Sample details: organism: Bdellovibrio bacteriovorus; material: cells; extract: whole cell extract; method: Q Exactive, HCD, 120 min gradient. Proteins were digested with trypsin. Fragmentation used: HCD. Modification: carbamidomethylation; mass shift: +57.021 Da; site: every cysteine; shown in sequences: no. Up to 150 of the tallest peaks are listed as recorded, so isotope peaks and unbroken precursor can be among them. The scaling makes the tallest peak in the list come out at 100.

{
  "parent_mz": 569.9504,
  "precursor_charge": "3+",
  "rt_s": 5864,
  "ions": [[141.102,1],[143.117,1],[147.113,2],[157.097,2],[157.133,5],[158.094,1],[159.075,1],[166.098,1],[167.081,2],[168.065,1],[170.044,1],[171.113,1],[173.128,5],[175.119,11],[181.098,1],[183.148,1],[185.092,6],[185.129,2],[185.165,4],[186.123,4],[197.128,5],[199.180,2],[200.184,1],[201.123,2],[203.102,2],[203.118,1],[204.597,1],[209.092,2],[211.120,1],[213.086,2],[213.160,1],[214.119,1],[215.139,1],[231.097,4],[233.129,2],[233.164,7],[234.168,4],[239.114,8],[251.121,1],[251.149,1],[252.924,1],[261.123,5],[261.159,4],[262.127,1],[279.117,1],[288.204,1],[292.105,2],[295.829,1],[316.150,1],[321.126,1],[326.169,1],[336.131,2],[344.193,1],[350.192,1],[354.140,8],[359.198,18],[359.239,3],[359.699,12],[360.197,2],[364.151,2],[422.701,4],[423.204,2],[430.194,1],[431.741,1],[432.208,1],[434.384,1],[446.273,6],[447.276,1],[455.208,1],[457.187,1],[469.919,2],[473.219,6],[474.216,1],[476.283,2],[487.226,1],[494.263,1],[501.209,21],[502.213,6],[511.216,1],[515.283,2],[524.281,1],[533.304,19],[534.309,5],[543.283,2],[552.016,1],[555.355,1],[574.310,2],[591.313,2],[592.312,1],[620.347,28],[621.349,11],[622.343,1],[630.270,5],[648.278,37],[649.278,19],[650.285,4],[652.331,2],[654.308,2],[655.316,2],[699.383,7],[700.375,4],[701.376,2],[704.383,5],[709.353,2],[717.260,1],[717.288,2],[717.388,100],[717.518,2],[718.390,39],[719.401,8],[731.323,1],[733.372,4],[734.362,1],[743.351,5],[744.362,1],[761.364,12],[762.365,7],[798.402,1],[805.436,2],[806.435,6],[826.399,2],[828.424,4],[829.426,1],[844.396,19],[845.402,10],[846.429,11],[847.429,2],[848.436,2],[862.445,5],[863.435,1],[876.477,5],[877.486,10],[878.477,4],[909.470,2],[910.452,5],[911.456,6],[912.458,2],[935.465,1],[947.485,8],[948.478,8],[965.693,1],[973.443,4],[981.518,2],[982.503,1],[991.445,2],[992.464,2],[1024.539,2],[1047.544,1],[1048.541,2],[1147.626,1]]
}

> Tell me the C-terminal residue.
R = arginine.

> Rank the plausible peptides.
  HTDFFLTEPSSSALR, near certain

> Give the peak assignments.
m/z 175.119: y1
m/z 288.204: y2
m/z 359.239: y3
m/z 446.273: y4
m/z 533.304: y5
m/z 717.388: y7
m/z 359.198: y7++
m/z 846.429: y8
m/z 947.485: y9
m/z 239.114: b2
m/z 354.140: b3
m/z 501.209: b4
m/z 648.278: b5
m/z 761.364: b6
m/z 991.445: b8
m/z 158.094: y1-NH3
m/z 699.383: y7-H2O
m/z 350.192: y7-H2O++
m/z 828.424: y8-H2O
m/z 336.131: b3-H2O
m/z 630.270: b5-H2O
m/z 743.351: b6-H2O
m/z 844.396: b7-H2O
m/z 422.701: b7-H2O++
m/z 973.443: b8-H2O
m/z 487.226: b8-H2O++
m/z 211.120: a2
m/z 733.372: a6
m/z 157.097: internal PS-CO
m/z 157.133: internal AL-CO
m/z 159.075: internal SA
m/z 167.081: internal PS-H2O
m/z 185.092: internal PS
m/z 185.129: internal AL
m/z 197.128: internal LT-H2O
m/z 203.102: internal TE-CO
m/z 213.086: internal TE-H2O
m/z 215.139: internal LT
m/z 231.097: internal TE
m/z 233.164: internal FL-CO
m/z 261.159: internal FL
m/z 364.151: internal TDF
m/z 430.194: internal PSSSA
m/z 511.216: internal TDFF
m/z 359.699: y7++ M+1
m/z 360.197: y7++ M+2
m/z 423.204: b7-H2O++ M+1
m/z 447.276: y4 M+1
m/z 502.213: b4 M+1
m/z 534.309: y5 M+1
m/z 649.278: b5 M+1
m/z 650.285: b5 M+2
m/z 718.390: y7 M+1
m/z 762.365: b6 M+1
m/z 829.426: y8-H2O M+1
m/z 845.402: b7-H2O M+1
m/z 847.429: y8 M+1
m/z 848.436: y8 M+2
Further peaks fit a co-eluting peptide: SLDLGASFEAK, 2+, precursor 569.30. Ions: y1 147.113, b2 201.123, b3 316.150, y4 494.263, y6 652.331, y7 709.353